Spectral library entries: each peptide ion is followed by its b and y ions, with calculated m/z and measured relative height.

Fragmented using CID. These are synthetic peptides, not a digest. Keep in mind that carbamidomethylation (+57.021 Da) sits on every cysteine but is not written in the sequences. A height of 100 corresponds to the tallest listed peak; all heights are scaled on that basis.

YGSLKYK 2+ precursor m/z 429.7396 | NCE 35
147.1128, 5 y1
221.0921, 29 b2
308.1241, 12 b3
310.1761, 30 y2
319.6972, 17 y5^2+
348.2080, 14 y6^2+
421.2082, 100 b4
438.2711, 8 y3
549.3031, 6 b5
551.3552, 17 y4
638.3872, 60 y5
695.4086, 61 y6
712.3665, 16 b6

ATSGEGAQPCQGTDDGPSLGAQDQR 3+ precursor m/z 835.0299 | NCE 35
303.1775, 4 y2
418.2045, 3 y3
446.1881, 2 b5
486.2489, 4 y9^2+
514.7596, 2 y10^2+
546.2631, 5 y4
572.2731, 1 y11^2+
574.2467, 8 b7
617.3002, 6 y5
629.7866, 2 y12^2+
674.3217, 37 y6
680.3104, 3 y13^2+
702.3053, 37 b8
708.8211, 6 y14^2+
772.8504, 3 y15^2+
787.4057, 7 y7
799.3581, 6 b9
874.4377, 2 y8
901.3922, 100 y17^2+
959.3887, 5 b10
965.4214, 10 y18^2+
971.4905, 4 y9
1028.5120, 3 y10
1029.4507, 6 y20^2+
1087.4473, 4 b11
1093.9720, 1 y21^2+
1122.4828, 2 y22^2+
1143.5389, 2 y11
1144.4688, 3 b12
1245.5165, 2 b13
1532.5918, 2 b16

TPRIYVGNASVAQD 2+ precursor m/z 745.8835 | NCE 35
262.1034, 10 y2
333.1405, 23 y3
355.2088, 7 b3
394.2267, 5 b7^2+
432.2089, 6 y4
468.2929, 7 b4
486.7667, 5 b9^2+
519.2409, 13 y5
530.2827, 8 b10^2+
579.8170, 19 b11^2+
590.2780, 10 y6
615.3355, 35 b12^2+
631.3562, 28 b5
646.8333, 48 y12^2+
679.3647, 81 b13^2+
695.3597, 7 y13^2+
704.3210, 8 y7
730.4246, 46 b6
761.3424, 16 y8
787.4461, 7 b7
860.4108, 19 y9
901.4890, 18 b8
972.5261, 39 b9
1023.4742, 8 y10
1059.5582, 26 b10
1136.5582, 4 y11
1158.6266, 100 b11
1229.6637, 55 b12
1292.6593, 2 y12

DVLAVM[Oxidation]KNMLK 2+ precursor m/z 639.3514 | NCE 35
215.1026, 30 b2
260.1969, 13 y2
328.1867, 46 b3
390.7090, 3 y6^2+
391.2374, 11 y3
399.2238, 51 b4
440.2432, 16 y7^2+
444.2364, 26 b8^2+
475.7617, 51 y8^2+
498.2922, 16 b5
505.2803, 39 y4
509.7567, 11 b9^2+
532.3038, 100 y9^2+
566.2986, 6 b10^2+
581.8380, 46 y10^2+
633.3752, 19 y5
645.3276, 5 b6
773.4226, 5 b7
780.4106, 67 y6
879.4791, 80 y7
887.4655, 24 b8
950.5162, 74 y8
1018.5060, 28 b9
1063.6002, 18 y9
1131.5901, 32 b10

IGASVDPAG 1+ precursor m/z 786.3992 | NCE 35
242.1499, 1 b3
244.1292, 7 y3
329.1819, 3 b4
359.1561, 23 y4
428.2504, 6 b5
458.2245, 2 y5
543.2773, 100 b6
545.2566, 5 y6
616.2937, 8 y7
640.3301, 3 b7
673.3151, 3 y8
711.3672, 35 b8

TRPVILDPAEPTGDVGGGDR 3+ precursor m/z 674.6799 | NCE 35
258.1561, 2 b2
340.7263, 2 b6^2+
347.1674, 1 y3
398.2398, 3 b7^2+
404.1888, 5 y4
446.7662, 11 b8^2+
454.2773, 2 b4
461.2103, 21 y5
465.7174, 100 y10^2+
482.2847, 11 b9^2+
530.2387, 16 y11^2+
546.8060, 81 b10^2+
560.2787, 10 y6
567.3613, 7 b5
595.3324, 5 b11^2+
614.2836, 25 y13^2+
645.8563, 7 b12^2+
680.4454, 8 b6
728.3392, 3 y15^2+
732.3271, 21 y8
781.4147, 31 b15^2+
784.8812, 3 y16^2+
795.4723, 41 b7
809.9254, 11 b16^2+
833.3748, 6 y9
834.4154, 2 y17^2+
838.4361, 3 b17^2+
882.9418, 6 y18^2+
924.4603, 1 b19^2+
930.4276, 86 y10
963.5622, 15 b9
1059.4701, 6 y11
1092.6047, 62 b10
1130.5072, 1 y12
1227.5601, 2 y13

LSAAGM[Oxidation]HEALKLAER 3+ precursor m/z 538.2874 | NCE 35
175.1190, 3 y1
201.1234, 11 b2
244.6450, 1 y4^2+
272.1605, 3 b3
304.1616, 2 y2
308.6925, 2 y5^2+
343.1976, 4 b4
365.2345, 1 y6^2+
375.1987, 5 y3
400.2191, 2 b5
400.7531, 7 y7^2+
407.1816, 28 b8^2+
442.7002, 5 b9^2+
465.2744, 6 y8^2+
488.2827, 16 y4
499.2422, 2 b10^2+
563.2897, 2 b11^2+
607.3215, 7 y10^2+
616.3777, 4 y5
619.8317, 2 b12^2+
635.8323, 49 y11^2+
655.3503, 2 b13^2+
671.3508, 74 y12^2+
684.3134, 3 b7
706.8694, 100 y13^2+
719.8716, 7 b14^2+
729.4617, 3 y6
750.3854, 52 y14^2+
800.4988, 4 y7
813.3560, 1 b8
884.3931, 2 b9
929.5414, 2 y8
997.4772, 3 b10

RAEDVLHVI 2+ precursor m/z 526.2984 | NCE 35
231.1703, 2 y2
368.2292, 3 y3
411.2169, 100 b7^2+
460.7511, 54 b8^2+
472.2150, 9 b4
481.3133, 1 y4
571.2834, 2 b5
580.3817, 4 y5
684.3675, 25 b6
821.4265, 8 b7

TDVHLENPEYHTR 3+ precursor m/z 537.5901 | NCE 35
175.1190, 4 y1
207.1164, 4 y3^2+
217.0819, 6 b2
227.1082, 12 b4^2+
276.1666, 12 y2
288.6481, 18 y4^2+
316.1503, 4 b3
401.6957, 80 y6^2+
405.1931, 8 b7^2+
413.2256, 39 y3
453.2092, 20 b4
453.7194, 16 b8^2+
458.7172, 31 y7^2+
518.2407, 35 b9^2+
523.2385, 29 y8^2+
566.2933, 14 b5
576.2889, 100 y4
579.7805, 41 y9^2+
599.7724, 8 b10^2+
648.3100, 76 y10^2+
668.3018, 8 b11^2+
695.3359, 20 b6
697.8442, 24 y11^2+
705.3315, 16 y5
718.8257, 4 b12^2+
755.3577, 4 y12^2+
802.3842, 20 y6
809.3788, 61 b7
916.4272, 6 y7
1035.4741, 16 b9
1045.4697, 2 y8
1198.5375, 2 b10

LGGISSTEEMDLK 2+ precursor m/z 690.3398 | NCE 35
228.1343, 5 b3
260.1969, 7 y2
341.2183, 10 b4
375.2238, 5 y3
382.6784, 3 y6^2+
428.2504, 4 b5
506.2643, 7 y4
515.2824, 2 b6
520.2343, 1 y9^2+
576.7763, 1 y10^2+
605.2870, 6 y11^2+
616.3301, 1 b7
633.7977, 4 y12^2+
635.3069, 8 y5
745.3727, 2 b8
764.3495, 11 y6
865.3972, 19 y7
874.4153, 3 b9
952.4292, 32 y8
1005.4557, 4 b10
1039.4612, 100 y9
1120.4827, 15 b11
1152.5453, 2 y10
1209.5668, 4 y11
1233.5668, 4 b12
1266.5883, 4 y12

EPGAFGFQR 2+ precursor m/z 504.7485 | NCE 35
175.1190, 18 y1
303.1775, 26 y2
327.6715, 10 y5^2+
391.7008, 22 y7^2+
440.2272, 3 y8^2+
450.2459, 18 y3
507.2674, 15 y4
654.3358, 100 y5
725.3729, 3 y6
782.3944, 7 y7

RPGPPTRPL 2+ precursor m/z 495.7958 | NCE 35
229.1547, 32 y2
254.1611, 28 b2
311.1826, 5 b3
340.7081, 16 y6^2+
369.2189, 2 y7^2+
381.7221, 100 b7^2+
385.2558, 2 y3
408.2354, 4 b4
417.7452, 14 y8^2+
430.2485, 33 b8^2+
486.3035, 90 y4
583.3562, 6 y5
606.3358, 15 b6
680.4090, 11 y6
737.4304, 22 y7
762.4370, 6 b7
834.4832, 62 y8

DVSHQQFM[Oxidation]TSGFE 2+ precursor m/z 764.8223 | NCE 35
295.1288, 9 y2
352.1503, 8 y3
421.6932, 1 b7^2+
439.1823, 11 y4
540.2300, 26 y5
567.2521, 3 b5
589.2507, 4 b10^2+
617.7615, 22 b11^2+
657.7746, 10 y11^2+
687.2654, 15 y6
691.2957, 100 b12^2+
695.3107, 18 b6
707.3088, 7 y12^2+
834.3339, 15 y7
842.3792, 23 b7
962.3924, 3 y8
989.4146, 38 b8
1090.4509, 25 y9
1177.4943, 28 b10
1227.5099, 1 y10
1234.5157, 22 b11
1314.5419, 1 y11
1381.5841, 2 b12

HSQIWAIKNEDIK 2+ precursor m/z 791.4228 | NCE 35
225.0982, 4 b2
260.1969, 26 y2
353.1568, 10 b3
375.2238, 7 y3
466.2408, 31 b4
482.7718, 3 b8^2+
504.2664, 6 y4
539.7933, 3 b9^2+
558.8060, 3 y9^2+
604.3146, 7 b10^2+
615.3481, 3 y10^2+
618.3093, 35 y5
652.3202, 36 b5
661.8280, 50 b11^2+
679.3774, 14 y11^2+
718.3701, 43 b12^2+
723.3573, 100 b6
746.4043, 57 y6
836.4413, 76 b7
859.4883, 29 y7
930.5255, 46 y8
964.5363, 15 b8
1078.5792, 3 b9
1116.6047, 75 y9
1207.6218, 12 b10
1229.6888, 32 y10
1322.6488, 79 b11
1357.7474, 28 y11
1435.7328, 8 b12
1444.7794, 10 y12